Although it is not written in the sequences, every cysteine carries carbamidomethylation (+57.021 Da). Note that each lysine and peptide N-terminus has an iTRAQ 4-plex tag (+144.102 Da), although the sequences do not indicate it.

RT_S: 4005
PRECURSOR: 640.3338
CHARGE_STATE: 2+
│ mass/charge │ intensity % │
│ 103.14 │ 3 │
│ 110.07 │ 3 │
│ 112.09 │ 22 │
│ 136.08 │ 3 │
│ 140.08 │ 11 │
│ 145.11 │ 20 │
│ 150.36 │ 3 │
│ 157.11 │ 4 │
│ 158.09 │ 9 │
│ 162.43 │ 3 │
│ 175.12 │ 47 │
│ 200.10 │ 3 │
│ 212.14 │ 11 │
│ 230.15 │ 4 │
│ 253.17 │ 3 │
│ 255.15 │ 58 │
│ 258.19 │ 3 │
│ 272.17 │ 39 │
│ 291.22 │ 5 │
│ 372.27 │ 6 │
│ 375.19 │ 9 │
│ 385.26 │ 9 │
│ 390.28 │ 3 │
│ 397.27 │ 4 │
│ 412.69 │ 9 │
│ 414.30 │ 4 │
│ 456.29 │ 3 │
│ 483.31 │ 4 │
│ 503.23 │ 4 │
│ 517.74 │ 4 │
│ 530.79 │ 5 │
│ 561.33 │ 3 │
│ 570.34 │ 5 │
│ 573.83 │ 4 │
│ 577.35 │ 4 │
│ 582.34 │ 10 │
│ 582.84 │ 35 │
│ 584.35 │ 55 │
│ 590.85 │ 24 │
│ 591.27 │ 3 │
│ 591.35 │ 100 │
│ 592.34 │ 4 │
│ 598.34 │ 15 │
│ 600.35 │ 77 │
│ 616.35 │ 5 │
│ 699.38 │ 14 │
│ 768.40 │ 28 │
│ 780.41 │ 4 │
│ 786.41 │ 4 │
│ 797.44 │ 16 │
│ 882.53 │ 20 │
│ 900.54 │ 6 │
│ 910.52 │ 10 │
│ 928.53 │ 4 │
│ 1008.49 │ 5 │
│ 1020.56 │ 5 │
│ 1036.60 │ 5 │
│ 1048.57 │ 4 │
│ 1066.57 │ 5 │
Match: LRS(ph)DGAAIPR
Confidence in the match: 0.99
Modified residues: phosphorylation on S3; Formula: C48[13C]3H91N17[15N]O18P; Theoretical neutral mass: 1278.6567 Da; Intensity explained: 62%; Bond coverage: 8 of 9; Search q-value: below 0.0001; Source protein: SLIT-ROBO Rho GTPase-activating protein 3 (Srgap3, Q812A2)
Peaks accounted for:
* 175.12 = y1 +R
* 272.17 = y2 +P
* 385.26 = y3 +I
* 456.29 = y4 +A
* 584.35 = y6 +GA
* 699.38 = y7 +D
* 258.19 = b1 +L
* 414.30 = b2 +R
* 412.69 = b6^2
* 1008.49 = b8 +AI
* 157.11 = y1-18
* 158.09 = y1-17
* 255.15 = y2-17
* 768.40 = y8-98
* 503.23 = y9-17^2
* 397.27 = b2-17
* 483.31 = b3-98
* 598.34 = b4-98
* 797.44 = b7-98
* 910.52 = b8-98
* 591.35 = prec-98^2
* 200.10 = int. GAA
* 112.09 = immonium R-17
* 145.11 = tag ion

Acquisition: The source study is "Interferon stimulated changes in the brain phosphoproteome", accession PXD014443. Material from Mus musculus was analysed. The sample: material: primary astrocytes; extract: singly phosphorylated peptides; fraction: 2. Peptides were produced with trypsin as the protease. Instrument for these spectra: Q Exactive.